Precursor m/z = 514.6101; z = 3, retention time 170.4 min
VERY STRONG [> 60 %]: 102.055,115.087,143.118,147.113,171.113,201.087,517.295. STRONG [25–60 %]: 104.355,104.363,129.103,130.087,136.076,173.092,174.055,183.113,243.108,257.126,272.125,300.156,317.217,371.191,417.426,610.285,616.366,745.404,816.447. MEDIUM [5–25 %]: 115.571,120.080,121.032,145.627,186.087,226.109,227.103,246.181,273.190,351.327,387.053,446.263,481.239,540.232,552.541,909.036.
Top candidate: AANAGLEVAEVAEAVK - very strong
PTMs: none
Molecular formula: C66H112N18O24
Matched intensity: 52%
Bond coverage: 9 of 15
Taxon: Bordetella bronchiseptica
Residues whose order the peaks leave open: A1-N3, A4-V8
Ion assignments: 102.055 imm E; 115.087 a2; 517.295 y5; 147.113 y1; 816.447 y8; 300.156 GLE internal; 272.125 AEA internal; 317.217 y3; 610.285 b7-NH3; 745.404 y7; 243.108 NAG internal; 371.191 AGLE internal; 257.126 b3; 130.087 y1-NH3; 129.103 y1-H2O; 616.366 y6; 446.263 y4; 481.239 b6-NH3; 246.181 y2

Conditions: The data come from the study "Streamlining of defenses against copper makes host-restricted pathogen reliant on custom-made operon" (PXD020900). The sample derives from Bordetella bronchiseptica. Proteolysis was carried out with trypsin. The data come from Q Exactive.